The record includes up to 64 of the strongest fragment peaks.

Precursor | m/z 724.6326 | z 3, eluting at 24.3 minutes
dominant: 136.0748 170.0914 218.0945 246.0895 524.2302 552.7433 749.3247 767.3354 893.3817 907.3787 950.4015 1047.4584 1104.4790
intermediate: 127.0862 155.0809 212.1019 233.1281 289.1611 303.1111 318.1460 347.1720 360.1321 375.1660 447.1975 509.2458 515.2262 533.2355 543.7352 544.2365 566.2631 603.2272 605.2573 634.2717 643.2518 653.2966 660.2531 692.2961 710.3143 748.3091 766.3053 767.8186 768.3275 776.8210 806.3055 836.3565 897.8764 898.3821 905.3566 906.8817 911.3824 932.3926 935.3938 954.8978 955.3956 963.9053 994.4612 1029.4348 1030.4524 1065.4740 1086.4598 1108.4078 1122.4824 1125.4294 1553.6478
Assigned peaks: none made
Leading candidate: unassigned
Precursor neutral mass: 2170.876 Da

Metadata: Origin (species): Homo sapiens. Biopsy ground in liquid nitrogen, TCA/acetone precipitation, urea solubilisation, reduction/alkylation, trypsin digestion; EASY-nLC 1200 nanoflow LC, Orbitrap Exploris 480, label-free. Sample conditions: material: colon biopsy tissue; clinical group: severe ulcerative colitis; treatment: none (no infliximab history). For digestion, trypsin was used. Precursors were fragmented using HCD; instrument: Orbitrap Exploris 480.